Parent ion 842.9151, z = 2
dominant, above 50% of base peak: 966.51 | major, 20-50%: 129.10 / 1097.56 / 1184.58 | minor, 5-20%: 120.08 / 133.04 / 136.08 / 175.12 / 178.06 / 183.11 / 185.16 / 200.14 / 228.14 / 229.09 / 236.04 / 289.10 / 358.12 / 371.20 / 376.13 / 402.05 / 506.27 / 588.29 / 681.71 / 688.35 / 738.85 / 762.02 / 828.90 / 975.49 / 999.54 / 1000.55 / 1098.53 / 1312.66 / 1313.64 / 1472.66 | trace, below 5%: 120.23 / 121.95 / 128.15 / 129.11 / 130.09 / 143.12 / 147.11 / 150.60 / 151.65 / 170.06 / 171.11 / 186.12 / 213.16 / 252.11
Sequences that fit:
1. LVC(cam)QSMPISYVMTR (prob. 0.99)
Modifications: carbamidomethylation on C3 | Elemental formula: C72H121N19O21S3 | Calculated mass: 1683.8147 Da | Explained intensity: 57% | Bond coverage: 7 of 13 | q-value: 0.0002 | Organism: Anaerostipes caccae | Neutral mass: 1683.816 Da | Residues whose order the peaks leave open: L1-V2, P7-Y10, V11-T13
Matched peaks:
966.51 → y8
1184.58 → y10
1097.56 → y9
1312.66 → y11
376.13 → internal-C(cam)QS
185.16 → a2
289.10 → internal-C(cam)Q
133.04 → Imm-C(cam)
136.08 → Imm-Y
1472.66 → y12
175.12 → y1
588.29 → b5
506.27 → y4
213.16 → b2

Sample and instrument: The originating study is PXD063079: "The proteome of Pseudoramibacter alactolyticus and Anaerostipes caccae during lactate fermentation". Organisms in this study: Anaerostipes caccae and Pseudoramibacter alactolyticus. Experimental condition: material: cells; time: mid-exponential phase. The proteins had been digested by trypsin. Instrument: Q Exactive, HCD.